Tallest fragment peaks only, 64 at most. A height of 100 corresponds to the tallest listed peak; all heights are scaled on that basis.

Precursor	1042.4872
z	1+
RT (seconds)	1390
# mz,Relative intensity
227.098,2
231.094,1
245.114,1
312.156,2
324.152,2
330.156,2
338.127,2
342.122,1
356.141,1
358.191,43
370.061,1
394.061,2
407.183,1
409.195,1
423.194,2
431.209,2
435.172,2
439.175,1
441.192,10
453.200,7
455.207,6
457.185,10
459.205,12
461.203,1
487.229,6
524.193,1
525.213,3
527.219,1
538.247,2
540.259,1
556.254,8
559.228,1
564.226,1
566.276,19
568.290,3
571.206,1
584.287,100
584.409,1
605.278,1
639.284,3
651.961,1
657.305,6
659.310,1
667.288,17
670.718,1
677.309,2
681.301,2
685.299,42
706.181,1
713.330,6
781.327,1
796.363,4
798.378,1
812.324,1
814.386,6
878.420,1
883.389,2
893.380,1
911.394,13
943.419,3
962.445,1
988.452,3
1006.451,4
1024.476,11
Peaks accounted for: 358.19 [y3 +PEL], 487.23 [y4 +E], 584.29 [y5 +P], 713.33 [y6 +E], 814.39 [y7 +T], 943.42 [y8 +E], 459.21 [b4], 556.25 [b5 +P], 685.30 [b6 +E], 911.39 [b8 +PE], 566.28 [y5-H2O], 796.36 [y7-H2O], 441.19 [b4-H2O], 538.25 [b5-H2O], 667.29 [b6-H2O], 893.38 [b8-H2O], 431.21 [a4], 657.31 [a6], 883.39 [a8], 1024.48 [precursor-H2O], 227.10 [EP internal], 231.09 [ET internal], 324.15 [PEP internal], 338.13 [EPE-H2O internal], 356.14 [EPE internal], 453.20 [EPEP internal], 457.19 [ETEP internal]
Candidate: VETEPEPEL, 0.99
PTMs: none; Elemental formula: C45H71N9O19; Share of listed intensity explained: 84%; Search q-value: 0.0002; Protein match: Apolipoprotein E (APOE, P02649); Location: 24-32; Observed mass: 1041.480 Da

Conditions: The sample was prepared from Homo sapiens. The analysis was done without digesting the sample with a protease. Spectra from Bruker Daltonics timsTOF series.